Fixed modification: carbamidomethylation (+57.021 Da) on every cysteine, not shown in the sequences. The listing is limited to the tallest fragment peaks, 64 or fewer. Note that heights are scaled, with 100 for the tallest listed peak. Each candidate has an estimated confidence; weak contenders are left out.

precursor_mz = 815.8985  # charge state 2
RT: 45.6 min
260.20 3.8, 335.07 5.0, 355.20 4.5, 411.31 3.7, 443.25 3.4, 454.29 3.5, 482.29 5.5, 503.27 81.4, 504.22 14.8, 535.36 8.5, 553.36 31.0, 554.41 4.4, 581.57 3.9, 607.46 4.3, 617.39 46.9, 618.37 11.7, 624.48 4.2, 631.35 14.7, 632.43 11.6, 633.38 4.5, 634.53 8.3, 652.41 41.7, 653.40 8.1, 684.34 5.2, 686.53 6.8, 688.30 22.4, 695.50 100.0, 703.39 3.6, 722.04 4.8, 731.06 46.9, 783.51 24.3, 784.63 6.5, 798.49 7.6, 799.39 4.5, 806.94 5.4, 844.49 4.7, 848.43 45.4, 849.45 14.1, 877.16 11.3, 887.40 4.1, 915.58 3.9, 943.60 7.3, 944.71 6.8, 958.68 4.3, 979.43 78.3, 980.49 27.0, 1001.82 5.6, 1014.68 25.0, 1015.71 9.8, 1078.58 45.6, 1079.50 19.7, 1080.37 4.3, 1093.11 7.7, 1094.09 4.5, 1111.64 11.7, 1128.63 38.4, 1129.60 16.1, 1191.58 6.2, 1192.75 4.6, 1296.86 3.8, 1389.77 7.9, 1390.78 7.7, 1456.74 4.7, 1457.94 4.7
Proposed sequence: AVAPTLVMCANPACR 0.99
Molecular formula: C67H115N21O20S3; Calculated monoisotopic mass: 1629.7789 Da; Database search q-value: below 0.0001; Species: Cutibacterium granulosum; Precursor neutral mass: 1629.782 Da; Order not shown by the fragments: A1-V2, P4-T5, P12-A13
Assignments:
y2+	335.07
y4+	503.27
y4+ iso1	504.22
b6-H2O+	535.36
b6+	553.36
b6+ iso1	554.41
y5+	617.39
y5+ iso1	618.37
a7+	624.48
b7-H2O+	634.53
b7+	652.41
b7+ iso1	653.40
y6+	688.30
y12++	695.50
y13++	731.06
b8+	783.51
b8+ iso1	784.63
precursor-H2O++	806.94
y7+	848.43
y7+ iso1	849.45
a9+	915.58
b9+	943.60
y8+	979.43
y8+ iso1	980.49
b10+	1014.68
b10+ iso1	1015.71
y9+	1078.58
y9+ iso1	1079.50
b11-NH3+	1111.64
b11+	1128.63
b11+ iso1	1129.60
y10+	1191.58
y10+ iso1	1192.75
y12+	1389.77
y12+ iso1	1390.78
b14+	1456.74
b14+ iso1	1457.94

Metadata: In terms of species, the sample is from Cutibacterium granulosum DSM 20700. Peptides were generated by digestion with trypsin. The mass spectrometer used was Orbitrap Fusion Lumos, with CID as the fragmentation method. Fragment m/z values are accurate only to about 0.5.